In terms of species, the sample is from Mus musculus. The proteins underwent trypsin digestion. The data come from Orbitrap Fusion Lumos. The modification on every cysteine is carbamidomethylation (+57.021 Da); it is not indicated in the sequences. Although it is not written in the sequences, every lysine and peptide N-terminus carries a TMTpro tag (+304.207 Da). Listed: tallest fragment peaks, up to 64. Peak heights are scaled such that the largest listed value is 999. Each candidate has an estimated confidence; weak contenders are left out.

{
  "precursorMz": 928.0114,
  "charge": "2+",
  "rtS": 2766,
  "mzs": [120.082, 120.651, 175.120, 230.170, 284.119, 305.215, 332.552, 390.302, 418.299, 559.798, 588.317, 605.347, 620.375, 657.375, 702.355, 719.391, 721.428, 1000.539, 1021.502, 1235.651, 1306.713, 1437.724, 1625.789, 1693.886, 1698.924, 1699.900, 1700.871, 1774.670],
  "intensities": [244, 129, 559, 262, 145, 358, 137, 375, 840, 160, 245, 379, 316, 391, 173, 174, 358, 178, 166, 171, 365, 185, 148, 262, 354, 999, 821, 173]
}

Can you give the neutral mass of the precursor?
The neutral mass is 1854.008 Da, from (m/z − 1.00728) × 2.

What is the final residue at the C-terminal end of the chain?
Arginine [R].

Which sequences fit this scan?
LMATLSNTNPSFVR, firm

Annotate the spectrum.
{"175.120": "y1", "605.347": "y5", "719.391": "y6", "1021.502": "y9", "1235.651": "y11", "1437.724": "y13", "418.299": "b1", "620.375": "b3", "721.428": "b4", "588.317": "y5-NH3", "702.355": "y6-NH3", "390.302": "a1", "120.082": "F immonium", "305.215": "tag ion"}

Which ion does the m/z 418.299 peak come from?
The signal at m/z 418.299 is annotated b1: the first residue (L), charge 1+.

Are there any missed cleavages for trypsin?
Zero missed sites.

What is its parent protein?
Myosin-14 (Myh14, Q6URW6), residues 685 to 698.

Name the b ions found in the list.
b1, b3 and b4.